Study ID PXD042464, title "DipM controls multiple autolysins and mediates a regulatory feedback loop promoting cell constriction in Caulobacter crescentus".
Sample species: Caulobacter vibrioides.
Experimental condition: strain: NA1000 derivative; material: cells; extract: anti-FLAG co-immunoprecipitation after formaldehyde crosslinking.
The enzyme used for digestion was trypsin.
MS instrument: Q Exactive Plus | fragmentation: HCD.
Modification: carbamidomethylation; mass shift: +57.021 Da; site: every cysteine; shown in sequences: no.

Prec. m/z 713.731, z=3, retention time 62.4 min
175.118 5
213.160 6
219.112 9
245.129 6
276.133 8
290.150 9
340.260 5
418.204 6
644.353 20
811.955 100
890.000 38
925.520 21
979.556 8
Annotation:
* 175.12 = y1
* 644.35 = y6
* 811.96 = y15^2
* 890.00 = y17^2
* 925.52 = y18^2
* 290.15 = b3
* 418.20 = b5
* 213.16 = internal-VL
* 219.11 = internal-AF
* 276.13 = internal-FAG
Assignment: AAFAGVPGVRIEVLDVPAMAR (confidence 0.90)
Modifications: none
Elemental formula: C96H159N27O26S
Theoretical neutral mass: 2138.1670 Da
Intensity explained: 92%
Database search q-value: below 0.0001